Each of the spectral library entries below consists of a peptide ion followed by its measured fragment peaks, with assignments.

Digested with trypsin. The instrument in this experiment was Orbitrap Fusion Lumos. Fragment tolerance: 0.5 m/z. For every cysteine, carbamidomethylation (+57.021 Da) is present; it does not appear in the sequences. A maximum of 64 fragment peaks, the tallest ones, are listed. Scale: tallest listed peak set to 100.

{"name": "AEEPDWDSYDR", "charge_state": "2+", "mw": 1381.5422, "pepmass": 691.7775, "msms": [[101.1,17],[102.2,8],[110.1,11],[129.1,26],[130.2,16],[136.2,10,"immonium Y"],[147.2,21],[155.1,9],[159.1,16,"immonium W"],[173.1,63,"a_2"],[175.3,32,"y_1"],[183.2,16,"b_2-H2O"],[185.2,15],[186.2,8],[187.1,7],[200.1,11],[201.1,100,"b_2"],[213.2,28],[229.2,10],[230.2,8],[240.1,9],[241.2,11],[244.2,7],[259.2,8],[260.2,10],[269.2,12],[274.1,8],[288.3,7],[294.2,10],[302.2,7,"a_3"],[311.2,14],[324.2,7],[375.3,7],[398.2,11],[423.3,8],[482.3,10],[514.2,7,"a_5"],[527.4,54,"y_8^2+"],[540.3,39,"y_4"],[551.3,9],[561.3,10],[562.2,8],[583.1,35],[591.6,8],[625.4,7],[627.5,16],[642.4,8],[653.3,7],[655.3,38,"y_5"],[656.2,8,"y_5 isotope"],[673.6,11],[674.4,9],[682.9,22,"parent-H2O^2+"],[714.4,11],[795.4,10],[841.4,48,"y_6"],[842.5,19,"y_6 isotope"],[908.5,8],[956.5,26,"y_7"],[957.5,7,"y_7 isotope"],[1036.6,7],[1053.5,80,"y_8"],[1054.6,64,"y_8 isotope"],[1182.5,11,"y_9"]]}
Reliability: high

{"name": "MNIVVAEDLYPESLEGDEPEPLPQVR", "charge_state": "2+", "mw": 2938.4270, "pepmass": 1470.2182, "msms": [[175.1,27,"y_1"],[199.2,14],[200.2,13],[213.2,12],[246.1,90,"b_2"],[247.2,17],[327.2,22],[328.2,16],[359.1,100,"b_3"],[360.3,42],[383.4,14],[413.3,19],[415.2,16],[426.3,19],[427.3,19],[429.2,14],[430.3,25,"a_4"],[458.3,95,"b_4"],[459.2,26,"b_4 isotope"],[481.9,13],[484.2,14],[499.3,99,"y_4"],[500.3,51],[512.0,13],[514.3,15],[515.3,14],[528.2,13],[529.3,45,"a_5"],[556.2,14],[557.3,50,"b_5"],[558.2,20,"b_5 isotope"],[559.3,22],[583.4,17],[627.5,15],[628.4,25,"b_6"],[629.2,19],[641.3,14],[669.5,12],[691.2,13],[709.4,61,"y_6"],[710.4,33,"y_6 isotope"],[711.4,17],[724.7,11],[740.3,14,"b_7-NH3"],[741.5,17],[757.4,13,"b_7"],[758.4,17],[856.5,14],[857.4,13],[872.4,24,"b_8"],[873.4,15,"b_8 isotope"],[896.9,11,"y_16^2+"],[935.6,56,"y_8"],[936.6,48],[937.5,22],[968.4,19],[985.5,18,"b_9"],[986.5,24],[1064.6,17,"y_9"],[1065.6,25],[1456.8,14],[1791.8,14,"y_16"],[1792.8,12,"y_16 isotope"],[1793.9,11]]}
Reliability: high

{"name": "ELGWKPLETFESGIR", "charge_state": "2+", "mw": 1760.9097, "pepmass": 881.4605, "msms": [[120.2,4,"immonium F"],[129.2,39],[136.1,3],[157.1,4,"y_1-H2O"],[159.1,31,"immonium W"],[175.2,7,"y_1"],[183.2,3],[185.1,4],[187.1,3],[197.2,3],[200.2,4],[211.2,3],[215.2,9,"a_2"],[216.2,8],[225.1,8,"b_2-H2O"],[226.2,3],[243.1,5,"b_2"],[244.2,11],[254.2,6],[262.1,5],[271.2,3,"y_2-NH3"],[282.2,4,"b_3-H2O"],[298.2,9],[300.2,17,"b_3"],[313.3,6],[315.2,7],[329.2,4],[357.2,3],[372.3,4],[373.2,3],[432.3,9,"y_4"],[440.3,21],[441.2,4],[442.3,3],[444.3,9],[458.3,18,"a_4"],[468.3,7,"b_4-H2O"],[486.3,10,"b_4"],[575.0,4,"y_10^2+"],[638.9,17,"y_11^2+"],[646.4,3],[654.7,3],[708.4,4,"y_6"],[743.4,4],[760.4,4,"y_13^2+"],[767.4,4],[775.4,5],[791.8,3],[809.4,9,"y_7"],[817.4,3],[832.5,6],[833.4,4],[863.7,3],[872.6,18,"parent-H2O^2+"],[931.5,4],[938.5,6,"y_8"],[985.3,3],[1051.5,5,"y_9"],[1086.6,3],[1130.5,3,"y_10-H2O"],[1148.6,100,"y_10"],[1149.6,16,"y_10 isotope"],[1157.5,4],[1276.6,9,"y_11"]]}
Reliability: high